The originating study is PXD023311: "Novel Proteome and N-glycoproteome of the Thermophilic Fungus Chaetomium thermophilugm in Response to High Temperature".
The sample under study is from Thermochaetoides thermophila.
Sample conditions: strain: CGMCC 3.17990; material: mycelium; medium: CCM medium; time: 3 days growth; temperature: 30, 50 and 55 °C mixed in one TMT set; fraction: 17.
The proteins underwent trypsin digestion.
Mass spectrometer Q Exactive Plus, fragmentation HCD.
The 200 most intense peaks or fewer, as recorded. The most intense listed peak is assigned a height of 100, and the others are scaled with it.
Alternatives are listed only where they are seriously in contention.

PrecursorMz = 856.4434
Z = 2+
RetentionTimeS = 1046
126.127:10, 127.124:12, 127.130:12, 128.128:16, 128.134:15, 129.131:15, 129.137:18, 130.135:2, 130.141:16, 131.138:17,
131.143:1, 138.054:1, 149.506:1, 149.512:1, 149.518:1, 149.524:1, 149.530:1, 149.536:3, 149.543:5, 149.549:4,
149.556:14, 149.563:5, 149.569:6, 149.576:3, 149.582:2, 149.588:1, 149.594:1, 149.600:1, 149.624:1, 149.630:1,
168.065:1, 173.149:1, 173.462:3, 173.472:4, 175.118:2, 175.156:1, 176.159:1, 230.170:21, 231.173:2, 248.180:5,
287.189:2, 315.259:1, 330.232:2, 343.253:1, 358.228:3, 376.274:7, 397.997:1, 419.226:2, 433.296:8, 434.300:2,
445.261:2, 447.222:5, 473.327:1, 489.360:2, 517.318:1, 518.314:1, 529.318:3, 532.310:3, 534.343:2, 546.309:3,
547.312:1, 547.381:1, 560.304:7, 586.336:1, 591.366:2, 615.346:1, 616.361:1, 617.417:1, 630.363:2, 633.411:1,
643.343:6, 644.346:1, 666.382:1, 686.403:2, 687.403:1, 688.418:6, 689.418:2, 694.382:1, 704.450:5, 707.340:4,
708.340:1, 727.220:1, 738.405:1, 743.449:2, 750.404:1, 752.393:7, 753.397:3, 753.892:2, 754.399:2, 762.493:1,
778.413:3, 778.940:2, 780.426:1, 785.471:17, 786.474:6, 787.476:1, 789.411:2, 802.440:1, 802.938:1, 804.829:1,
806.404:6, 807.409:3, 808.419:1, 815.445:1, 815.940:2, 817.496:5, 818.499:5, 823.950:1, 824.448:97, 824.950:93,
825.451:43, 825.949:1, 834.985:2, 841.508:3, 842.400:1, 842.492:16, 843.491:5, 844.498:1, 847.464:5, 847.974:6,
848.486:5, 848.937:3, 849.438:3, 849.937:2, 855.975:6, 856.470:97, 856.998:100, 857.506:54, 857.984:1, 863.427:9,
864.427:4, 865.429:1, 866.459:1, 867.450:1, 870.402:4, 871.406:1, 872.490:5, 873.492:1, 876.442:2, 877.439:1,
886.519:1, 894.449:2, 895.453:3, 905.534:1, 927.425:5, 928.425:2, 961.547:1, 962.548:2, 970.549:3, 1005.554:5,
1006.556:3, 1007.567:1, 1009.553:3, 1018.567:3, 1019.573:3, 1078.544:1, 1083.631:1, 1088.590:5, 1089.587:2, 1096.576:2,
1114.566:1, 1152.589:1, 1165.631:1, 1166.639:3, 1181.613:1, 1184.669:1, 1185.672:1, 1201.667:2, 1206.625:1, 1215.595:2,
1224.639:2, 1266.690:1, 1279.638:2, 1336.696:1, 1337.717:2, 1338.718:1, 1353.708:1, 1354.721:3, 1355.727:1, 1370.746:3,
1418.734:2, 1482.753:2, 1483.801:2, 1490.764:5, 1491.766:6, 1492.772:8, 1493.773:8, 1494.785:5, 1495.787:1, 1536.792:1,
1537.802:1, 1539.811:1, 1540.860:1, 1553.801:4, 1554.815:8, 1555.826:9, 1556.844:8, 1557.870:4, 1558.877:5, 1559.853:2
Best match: [+229.1629]-GC[+57.0215]LM[+15.9949]YGPPGTGK[+229.1629], almost certain, 99%
Modifications: a TMT 6/10/11-plex tag on the N-terminus, carbamidomethylation on C2, oxidation on M4 and a TMT 6/10/11-plex tag on K12 | Intensity explained: 48% | Bond coverage: 11 of 11 | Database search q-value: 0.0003 | Source protein: 26S proteasome regulatory subunit 6A (CTHT_0034780, G0S6F9) | Species: Chaetomium thermophilum | Order not shown by the fragments: none
Peak identities: 824.448 = precursor-CH4SO++, 824.950 = precursor-CH4SO++ isotope, 825.451 = precursor-CH4SO++ 2nd isotope, 230.170 = intact tag, 129.137 = tag reporter, 131.138 = tag reporter, 785.471 = y6, 128.128 = tag reporter, 842.492 = y7, 130.141 = tag reporter, 128.134 = tag reporter, 129.131 = tag reporter, 127.130 = tag reporter, 127.124 = tag reporter, 126.127 = tag reporter, 863.427 = b6-CH4SO, 433.296 = y2, 376.274 = y1, 560.304 = b3, 688.418 = y5, 643.343 = b4-CH4SO, 806.404 = b5-CH4SO, 786.474 = y6 isotope, 1005.554 = y8, 1088.590 = y9-CH4SO, 927.425 = b6, 447.222 = b2, 843.491 = y7 isotope, 864.427 = b6-CH4SO isotope, 707.340 = b4, 870.402 = b5, 532.310 = a3, 807.409 = b5-CH4SO isotope, 1006.556 = y8 isotope, 419.226 = a2, 928.425 = b6 isotope, 534.343 = y3, 287.189 = b1, 1089.587 = y9-CH4SO isotope, 689.418 = y5 isotope, 434.300 = y2 isotope, 231.173 = intact tag isotope, 591.366 = y4, 130.135 = tag reporter, 1215.595 = b10-CH4SO, 871.406 = b5 isotope, 1152.589 = y9, 808.419 = b5-CH4SO 2nd isotope, 517.318 = y3-NH3, 131.143 = tag reporter, 844.498 = y7 2nd isotope, 825.949 = precursor-CH4SO++ 3rd isotope, 1007.567 = y8 2nd isotope, 865.429 = b6-CH4SO 2nd isotope, 644.346 = b4-CH4SO isotope, 708.340 = b4 isotope, 787.476 = y6 2nd isotope
Probable second peptide in the scan: [+229.1629]-LGETIEHSQIK[+229.1629] (2+, m/z 857.00): 489.360 = y2, 529.318 = b3, 617.417 = y3, 630.363 = b4, 704.450 = y4, 743.449 = b5, 841.508 = y5, 872.490 = b6, 970.549 = y6, 1009.553 = b7, 1083.631 = y7, 1096.576 = b8, 1224.639 = b9, 1337.717 = b10, 1370.746 = y10